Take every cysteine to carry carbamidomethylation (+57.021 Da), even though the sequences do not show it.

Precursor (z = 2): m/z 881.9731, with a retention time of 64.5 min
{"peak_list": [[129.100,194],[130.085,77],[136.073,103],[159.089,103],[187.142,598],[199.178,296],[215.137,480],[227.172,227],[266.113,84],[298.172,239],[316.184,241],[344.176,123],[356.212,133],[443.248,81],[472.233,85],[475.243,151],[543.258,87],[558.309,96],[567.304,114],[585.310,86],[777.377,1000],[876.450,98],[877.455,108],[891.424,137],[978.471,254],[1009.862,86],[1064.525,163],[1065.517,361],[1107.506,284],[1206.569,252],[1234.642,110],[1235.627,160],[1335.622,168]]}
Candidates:
* TITLEVKSSDTIDNVK (confidence 0.90)
Error: -2.5 ppm
Share of listed intensity explained: 37%
Bond coverage: 5 of 15
Peak annotations: 475.243 -> y4, 978.471 -> y9, 215.137 -> b2 +TI, 316.184 -> b3 +T, 558.309 -> b5 +LE, 129.100 -> y1-H2O, 130.085 -> y1-NH3, 298.172 -> b3-H2O, 187.142 -> a2, 344.176 -> int. TLE, 443.248 -> int. TLEV
Probably mixed in: LLEATGISTVPGSGFGQK (2+, m/z 881.47): 227.172 -> b2, 356.212 -> b3, 777.377 -> y8, 876.450 -> y9, 1064.525 -> y11

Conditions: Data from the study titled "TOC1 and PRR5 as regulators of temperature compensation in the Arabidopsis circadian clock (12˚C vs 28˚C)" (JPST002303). Derived from Arabidopsis thaliana. Enzymatic digestion was performed using trypsin. MS instrument: Orbitrap Exploris 480 | fragmentation: HCD.